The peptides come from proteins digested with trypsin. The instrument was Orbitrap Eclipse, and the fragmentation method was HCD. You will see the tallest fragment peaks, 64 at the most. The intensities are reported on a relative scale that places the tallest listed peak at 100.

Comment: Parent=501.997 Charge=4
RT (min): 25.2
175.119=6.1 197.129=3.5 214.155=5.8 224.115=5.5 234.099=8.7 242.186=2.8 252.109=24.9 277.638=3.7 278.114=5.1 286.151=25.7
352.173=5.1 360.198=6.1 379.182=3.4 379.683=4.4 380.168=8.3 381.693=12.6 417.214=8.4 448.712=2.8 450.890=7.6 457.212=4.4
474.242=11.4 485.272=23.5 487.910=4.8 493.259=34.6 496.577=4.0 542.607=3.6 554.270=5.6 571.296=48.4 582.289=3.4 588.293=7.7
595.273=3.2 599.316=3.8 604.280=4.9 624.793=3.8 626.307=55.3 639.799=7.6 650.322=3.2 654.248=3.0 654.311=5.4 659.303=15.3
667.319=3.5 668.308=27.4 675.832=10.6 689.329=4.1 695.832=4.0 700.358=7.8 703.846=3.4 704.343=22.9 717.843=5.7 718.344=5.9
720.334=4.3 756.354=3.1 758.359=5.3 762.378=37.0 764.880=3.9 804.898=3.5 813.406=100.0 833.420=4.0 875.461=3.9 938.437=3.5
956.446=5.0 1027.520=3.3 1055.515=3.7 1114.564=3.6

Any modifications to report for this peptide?
No, there is none to report.

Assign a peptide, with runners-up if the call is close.
GAGGHPEERPPYSVPNNAR [0.99]

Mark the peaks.
175.119 -> y(1) | 197.129 -> int(VP) | 252.109 -> int(GGH) | 277.638 -> y(5)-NH3^2 | 286.151 -> y(5)^2 | 352.173 -> a(5) | 360.198 -> y(3) | 380.168 -> b(5) | 457.212 -> y(4)-NH3 | 474.242 -> y(4) | 542.607 -> y(14)^3 | 554.270 -> y(5)-NH3 | 571.296 -> y(5) | 588.293 -> y(15)^3 | 624.793 -> b(12)^2 | 626.307 -> y(17)^3 | 659.303 -> b(13)-H2O^2 | 668.308 -> b(13)^2 | 700.358 -> y(12)^2 | 717.843 -> b(14)^2 | 718.344 -> b(14)^2 iso1 | 764.880 -> y(13)^2 | 804.898 -> y(14)-NH3^2 | 813.406 -> y(14)^2 | 1114.564 -> y(10)
Likely also present: QIYNPPSGK [z=2] - 485.272 -> y(5) | 599.316 -> y(6) | 762.378 -> y(7) | 875.461 -> y(8)